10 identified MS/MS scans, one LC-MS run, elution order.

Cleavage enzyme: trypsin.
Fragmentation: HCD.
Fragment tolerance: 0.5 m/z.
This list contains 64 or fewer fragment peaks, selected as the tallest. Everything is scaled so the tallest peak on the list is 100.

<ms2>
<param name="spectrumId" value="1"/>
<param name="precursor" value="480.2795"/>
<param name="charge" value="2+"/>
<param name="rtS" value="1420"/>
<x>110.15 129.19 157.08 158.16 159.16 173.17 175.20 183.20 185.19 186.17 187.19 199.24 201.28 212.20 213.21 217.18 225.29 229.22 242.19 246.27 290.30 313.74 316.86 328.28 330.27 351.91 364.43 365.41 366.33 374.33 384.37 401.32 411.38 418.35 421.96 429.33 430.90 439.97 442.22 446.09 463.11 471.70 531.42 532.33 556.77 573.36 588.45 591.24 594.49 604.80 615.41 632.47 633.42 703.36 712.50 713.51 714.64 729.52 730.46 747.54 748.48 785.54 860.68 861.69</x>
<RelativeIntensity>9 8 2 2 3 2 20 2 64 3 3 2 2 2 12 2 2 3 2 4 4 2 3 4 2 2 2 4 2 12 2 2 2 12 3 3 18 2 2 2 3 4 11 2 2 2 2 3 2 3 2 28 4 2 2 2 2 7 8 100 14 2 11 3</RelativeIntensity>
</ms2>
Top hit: VIDTLKDR
Match probability: 0.99
Competing matches: n/a
Elemental formula: C41H74N12O14; Monoisotopic mass: 958.5447 Da; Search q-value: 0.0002; Source protein: Exopolyphosphatase (DR_A0185, Q9RYW9); Measured neutral mass: 958.544 Da
Assignments: y1 (175.20), y2 (290.30), y3 (418.35), y4 (531.42), y5 (632.47), y5 2+ (316.86), y6 (747.54), y6 2+ (374.33), y7 (860.68), y7 2+ (430.90), b2 (213.21), b3 (328.28), b4 (429.33), b7 (785.54), y6-H2O (729.52), y6-NH3 (730.46), b4-H2O (411.38), a2 (185.19), y4 13C (532.33), y5 13C (633.42), y6 13C (748.48), y7 13C (861.69)

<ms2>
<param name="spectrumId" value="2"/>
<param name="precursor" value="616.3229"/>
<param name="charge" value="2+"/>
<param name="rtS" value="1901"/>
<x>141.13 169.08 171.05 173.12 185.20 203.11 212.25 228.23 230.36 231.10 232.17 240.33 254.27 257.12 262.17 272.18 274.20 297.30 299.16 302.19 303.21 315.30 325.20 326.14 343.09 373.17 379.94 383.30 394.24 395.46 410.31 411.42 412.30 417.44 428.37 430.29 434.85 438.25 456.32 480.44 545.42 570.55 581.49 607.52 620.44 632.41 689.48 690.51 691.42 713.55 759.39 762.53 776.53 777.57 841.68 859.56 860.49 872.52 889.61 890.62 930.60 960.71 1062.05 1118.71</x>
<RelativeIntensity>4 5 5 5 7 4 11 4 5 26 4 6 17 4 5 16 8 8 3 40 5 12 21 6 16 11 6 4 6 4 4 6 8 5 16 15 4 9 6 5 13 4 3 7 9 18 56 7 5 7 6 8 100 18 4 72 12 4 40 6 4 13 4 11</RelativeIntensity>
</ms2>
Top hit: LGTALSGSGANAGR
Match probability: 0.99
Competing matches: n/a
Elemental formula: C49H86N18O19; Monoisotopic mass: 1230.6317 Da; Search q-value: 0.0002; Source protein: Bacterial Ig domain-containing protein (DR_2528, Q9RRG4); Measured neutral mass: 1230.631 Da
Assignments: y4 (417.44), y6 (545.42), y7 (632.41), y8 (689.48), y9 (776.53), y10 (889.61), y11 (960.71), y13 (1118.71), b3 (272.18), b5 (456.32), y9-NH3 (759.39), y10-NH3 (872.52), b3-H2O (254.27), b4-H2O (325.20), a4 (315.30), a5 (428.37), p-H2O 2+ (607.52), y8 13C (690.51), y9 13C (777.57), y10 13C (890.62)

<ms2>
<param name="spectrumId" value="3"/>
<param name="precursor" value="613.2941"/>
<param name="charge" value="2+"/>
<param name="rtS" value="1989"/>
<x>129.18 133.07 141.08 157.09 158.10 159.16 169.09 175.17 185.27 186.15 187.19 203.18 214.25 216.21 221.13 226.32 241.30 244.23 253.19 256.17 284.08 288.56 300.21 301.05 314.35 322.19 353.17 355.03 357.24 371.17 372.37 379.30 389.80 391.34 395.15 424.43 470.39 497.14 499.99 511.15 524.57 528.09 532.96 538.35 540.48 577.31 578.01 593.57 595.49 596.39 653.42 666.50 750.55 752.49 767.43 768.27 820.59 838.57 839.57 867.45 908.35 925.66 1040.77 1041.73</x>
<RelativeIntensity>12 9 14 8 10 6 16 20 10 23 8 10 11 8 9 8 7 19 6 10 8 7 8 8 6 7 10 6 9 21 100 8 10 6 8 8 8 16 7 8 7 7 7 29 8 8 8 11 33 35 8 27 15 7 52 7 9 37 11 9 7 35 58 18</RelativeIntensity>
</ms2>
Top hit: ANDSATQSYIR
Match probability: 0.99
Competing matches: n/a
Elemental formula: C50H80N16O20; Monoisotopic mass: 1224.5735 Da; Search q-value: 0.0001; Source protein: Pilin, type IV, putative (DR_0548, Q9RWW7); Measured neutral mass: 1224.574 Da
Assignments: y1 (175.17), y4 (538.35), y5 (666.50), y6 (767.43), y7 (838.57), y8 (925.66), y9 (1040.77), y10 2+ (578.01), b2 (186.15), y6-NH3 (750.55), y7-H2O (820.59), b2-NH3 (169.09), b3-NH3 (284.08), b4-NH3 (371.17), a2 or y1-NH3 (158.10), y6 13C (768.27), y7 13C (839.57), y9 13C (1041.73)

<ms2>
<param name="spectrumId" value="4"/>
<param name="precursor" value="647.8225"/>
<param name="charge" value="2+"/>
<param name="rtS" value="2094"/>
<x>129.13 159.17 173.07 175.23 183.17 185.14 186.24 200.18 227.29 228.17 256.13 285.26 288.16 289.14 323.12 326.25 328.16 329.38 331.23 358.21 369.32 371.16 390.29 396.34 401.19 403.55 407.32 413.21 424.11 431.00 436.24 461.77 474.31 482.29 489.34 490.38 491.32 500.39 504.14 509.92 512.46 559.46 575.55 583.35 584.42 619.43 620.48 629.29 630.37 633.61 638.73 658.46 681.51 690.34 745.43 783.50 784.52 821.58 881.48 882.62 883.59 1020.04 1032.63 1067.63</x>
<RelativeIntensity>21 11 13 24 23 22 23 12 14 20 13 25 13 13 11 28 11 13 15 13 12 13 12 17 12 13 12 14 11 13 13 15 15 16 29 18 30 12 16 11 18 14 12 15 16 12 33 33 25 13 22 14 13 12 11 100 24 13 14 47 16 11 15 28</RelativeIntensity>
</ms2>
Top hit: LNGQVYETSAGR
Match probability: 0.99
Competing matches: n/a
Elemental formula: C54H87N17O20; Monoisotopic mass: 1293.6313 Da; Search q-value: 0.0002; Source protein: DNA-directed RNA polymerase subunit beta' (rpoC, Q9RVW0); Measured neutral mass: 1293.630 Da
Assignments: y1 (175.23), y4 (390.29), y5 (491.32), y6 (620.48), y7 (783.50), y8 (882.62), y10 (1067.63), b2 (228.17), b3 (285.26), b4 (413.21), b5 (512.46), y5-NH3 (474.31), b4-NH3 (396.34), b6-NH3 (658.46), a2 (200.18), y7 13C (784.52), y8 13C (883.59)

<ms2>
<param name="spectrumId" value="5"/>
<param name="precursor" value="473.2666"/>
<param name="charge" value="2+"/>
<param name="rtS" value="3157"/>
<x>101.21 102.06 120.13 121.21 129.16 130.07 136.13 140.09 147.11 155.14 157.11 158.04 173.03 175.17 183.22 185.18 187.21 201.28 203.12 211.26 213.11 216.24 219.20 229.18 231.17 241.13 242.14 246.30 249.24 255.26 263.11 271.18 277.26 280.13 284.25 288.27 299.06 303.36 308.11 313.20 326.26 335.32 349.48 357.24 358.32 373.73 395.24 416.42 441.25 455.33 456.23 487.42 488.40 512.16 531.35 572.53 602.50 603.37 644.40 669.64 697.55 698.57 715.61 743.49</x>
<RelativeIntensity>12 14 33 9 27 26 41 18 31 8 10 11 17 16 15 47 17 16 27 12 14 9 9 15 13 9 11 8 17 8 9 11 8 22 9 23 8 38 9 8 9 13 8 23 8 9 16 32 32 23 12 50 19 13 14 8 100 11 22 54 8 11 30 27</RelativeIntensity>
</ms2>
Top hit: ETLDALGVK
Match probability: 0.99
Competing matches: n/a
Elemental formula: C41H72N10O15; Monoisotopic mass: 944.5179 Da; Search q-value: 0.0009; Source protein: 3-hydroxyisobutyrate dehydrogenase (DR_0499, Q9RX16); Measured neutral mass: 944.519 Da
Assignments: y1 (147.11), y2 (246.30), y3 (303.36), y4 (416.42), y5 (487.42), y6 (602.50), y7 (715.61), b2 (231.17), y7-H2O (697.55), y7-NH3 (698.57), b2-H2O (213.11), b3-H2O (326.26), b4-H2O (441.25), y5 13C (488.40), y6 13C (603.37)

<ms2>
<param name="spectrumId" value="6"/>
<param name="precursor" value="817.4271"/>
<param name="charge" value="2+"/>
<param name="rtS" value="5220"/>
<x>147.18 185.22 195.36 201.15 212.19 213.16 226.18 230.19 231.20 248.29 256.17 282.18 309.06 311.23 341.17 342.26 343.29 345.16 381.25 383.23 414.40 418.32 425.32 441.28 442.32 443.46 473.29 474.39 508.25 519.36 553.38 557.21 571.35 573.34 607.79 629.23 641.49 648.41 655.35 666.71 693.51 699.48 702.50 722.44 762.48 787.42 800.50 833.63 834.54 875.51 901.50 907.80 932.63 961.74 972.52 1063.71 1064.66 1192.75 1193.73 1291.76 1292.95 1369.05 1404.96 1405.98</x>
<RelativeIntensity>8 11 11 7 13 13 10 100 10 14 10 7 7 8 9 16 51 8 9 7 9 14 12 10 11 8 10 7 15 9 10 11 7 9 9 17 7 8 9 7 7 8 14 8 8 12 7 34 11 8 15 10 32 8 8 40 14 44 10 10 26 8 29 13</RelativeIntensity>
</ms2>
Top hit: TQLVEMVADQTGLTK
Match probability: 0.99
Competing matches: n/a
Elemental formula: C69H120N18O25S; Monoisotopic mass: 1632.8393 Da; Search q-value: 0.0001; Source protein: DNA-binding protein HU (hup, Q9RZ89); Measured neutral mass: 1632.840 Da
Assignments: y1 (147.18), y2 (248.29), y4 (418.32), y5 (519.36), y7 (762.48), y8 (833.63), y9 (932.63), y10 (1063.71), y11 (1192.75), y12 (1291.76), y13 (1404.96), b2 (230.19), b3 (343.29), b4 (442.32), b5 (571.35), b6 (702.50), b2-H2O (212.19), b2-NH3 (213.16), b4-NH3 (425.32), b5-H2O (553.38), a4 (414.40), y8 13C (834.54), y10 13C (1064.66), y11 13C (1193.73), y13 13C (1405.98)

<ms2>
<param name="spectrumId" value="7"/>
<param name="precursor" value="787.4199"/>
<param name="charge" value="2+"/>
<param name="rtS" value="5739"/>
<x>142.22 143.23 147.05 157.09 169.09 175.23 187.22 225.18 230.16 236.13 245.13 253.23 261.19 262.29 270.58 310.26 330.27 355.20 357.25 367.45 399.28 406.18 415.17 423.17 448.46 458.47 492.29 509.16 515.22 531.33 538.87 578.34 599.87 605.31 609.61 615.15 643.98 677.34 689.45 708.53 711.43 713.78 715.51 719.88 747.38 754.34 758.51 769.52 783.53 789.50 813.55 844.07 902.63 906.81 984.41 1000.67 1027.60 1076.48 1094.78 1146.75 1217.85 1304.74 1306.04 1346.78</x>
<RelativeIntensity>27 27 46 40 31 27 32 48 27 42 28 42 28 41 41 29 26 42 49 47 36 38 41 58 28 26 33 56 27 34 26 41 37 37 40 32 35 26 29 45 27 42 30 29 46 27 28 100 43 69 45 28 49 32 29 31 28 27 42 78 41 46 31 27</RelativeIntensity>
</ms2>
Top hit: VGLSADELELLATDK
Match probability: 0.99
Competing matches: n/a
Elemental formula: C68H116N16O26; Monoisotopic mass: 1572.8247 Da; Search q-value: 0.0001; Source protein: Pseudouridine-5'-phosphate glycosidase (psuG, Q9RS16); Measured neutral mass: 1572.825 Da
Assignments: y1 (147.05), y2 (262.29), y7 (789.50), y8 (902.63), y10 (1146.75), y11 (1217.85), y11 2+ (609.61), y12 (1304.74), b2 (157.09), b4 (357.25), b10 (1027.60), y2-NH3 (245.13), a6 (515.22)

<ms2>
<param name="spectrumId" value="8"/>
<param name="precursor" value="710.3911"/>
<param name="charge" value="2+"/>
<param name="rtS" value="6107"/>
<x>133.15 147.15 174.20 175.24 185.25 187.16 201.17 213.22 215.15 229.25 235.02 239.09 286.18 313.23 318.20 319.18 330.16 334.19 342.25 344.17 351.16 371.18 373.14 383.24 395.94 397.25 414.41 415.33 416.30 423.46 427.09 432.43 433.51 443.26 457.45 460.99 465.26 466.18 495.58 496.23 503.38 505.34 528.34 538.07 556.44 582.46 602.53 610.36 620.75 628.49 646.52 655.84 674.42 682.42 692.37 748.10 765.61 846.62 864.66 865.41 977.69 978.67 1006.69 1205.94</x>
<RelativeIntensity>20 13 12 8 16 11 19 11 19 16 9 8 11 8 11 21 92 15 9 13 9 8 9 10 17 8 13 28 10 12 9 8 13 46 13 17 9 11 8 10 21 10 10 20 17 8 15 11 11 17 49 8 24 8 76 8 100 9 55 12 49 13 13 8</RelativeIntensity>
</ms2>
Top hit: VDDIIVFDALTAK
Match probability: 0.99
Competing matches: n/a
Elemental formula: C65H106N14O21; Monoisotopic mass: 1418.7657 Da; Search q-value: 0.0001; Source protein: Chaperone protein ClpB (clpB, Q9RVI3); Measured neutral mass: 1418.768 Da
Assignments: y1 (147.15), y3 (319.18), y4 (432.43), y5 (503.38), y7 (765.61), y7 2+ (383.24), y8 (864.66), y9 (977.69), b2 (215.15), b3 (330.16), b4 (443.26), b5 (556.44), y2-NH3 (201.17), a2 (187.16), a5 (528.34), y4-NH3 or a4 (415.33), y9 13C (978.67)

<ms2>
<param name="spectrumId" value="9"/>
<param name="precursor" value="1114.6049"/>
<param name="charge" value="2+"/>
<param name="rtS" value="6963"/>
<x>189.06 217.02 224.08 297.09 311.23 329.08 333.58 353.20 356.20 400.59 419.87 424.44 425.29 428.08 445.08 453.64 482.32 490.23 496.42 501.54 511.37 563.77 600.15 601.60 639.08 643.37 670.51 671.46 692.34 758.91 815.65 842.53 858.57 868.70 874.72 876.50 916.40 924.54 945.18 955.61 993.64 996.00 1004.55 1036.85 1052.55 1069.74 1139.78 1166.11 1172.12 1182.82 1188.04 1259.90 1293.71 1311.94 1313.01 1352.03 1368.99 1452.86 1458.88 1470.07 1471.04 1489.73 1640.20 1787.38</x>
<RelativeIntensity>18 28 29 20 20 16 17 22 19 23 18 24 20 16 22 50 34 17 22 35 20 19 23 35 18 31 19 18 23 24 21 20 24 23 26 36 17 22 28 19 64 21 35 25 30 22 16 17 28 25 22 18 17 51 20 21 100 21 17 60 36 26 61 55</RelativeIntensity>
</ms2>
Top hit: AVASLFGLTGELNTALNAGPVGR
Match probability: 0.99
Competing matches: n/a
Elemental formula: C98H162N28O31; Monoisotopic mass: 2227.1961 Da; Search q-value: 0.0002; Source protein: Cysteine--tRNA ligase (cysS, Q9RTT6); Measured neutral mass: 2227.195 Da
Assignments: y7 (670.51), y10 (955.61), y11 (1069.74), y12 (1182.82), y13 (1311.94), y14 (1368.99), y15 (1470.07), y17 (1640.20), y18 (1787.38), y14-NH3 (1352.03), b4-H2O (311.23), b5-H2O (424.44), b9-H2O (842.53), y13 13C (1313.01), y15 13C (1471.04)

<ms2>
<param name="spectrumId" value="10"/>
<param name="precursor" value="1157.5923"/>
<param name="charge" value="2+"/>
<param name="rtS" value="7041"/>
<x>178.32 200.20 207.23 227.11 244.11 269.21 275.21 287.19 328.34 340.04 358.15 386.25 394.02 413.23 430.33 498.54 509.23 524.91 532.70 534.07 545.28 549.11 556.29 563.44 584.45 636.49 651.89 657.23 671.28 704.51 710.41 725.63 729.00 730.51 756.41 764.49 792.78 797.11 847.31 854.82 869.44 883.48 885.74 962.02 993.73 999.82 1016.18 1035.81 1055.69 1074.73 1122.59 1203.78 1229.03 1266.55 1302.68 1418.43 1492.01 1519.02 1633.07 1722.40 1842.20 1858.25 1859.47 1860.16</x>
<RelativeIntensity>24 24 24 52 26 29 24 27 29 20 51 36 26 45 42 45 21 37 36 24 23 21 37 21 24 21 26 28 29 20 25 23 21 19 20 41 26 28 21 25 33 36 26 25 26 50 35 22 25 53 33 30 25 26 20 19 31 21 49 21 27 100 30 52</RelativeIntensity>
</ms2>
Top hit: VSAQAPEITDEVLEQTLSDLR
Match probability: 0.90
Competing matches: n/a
Elemental formula: C98H164N26O38; Monoisotopic mass: 2313.1700 Da; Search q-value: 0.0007; Source protein: Trigger factor (tig, Q9RT21); Measured neutral mass: 2313.170 Da
Assignments: y6 (704.51), y9 (1074.73), y11 (1302.68), y11 2+ (651.89), y13 (1519.02), y16 (1858.25), b4 (386.25), y19-H2O 2+ (1055.69)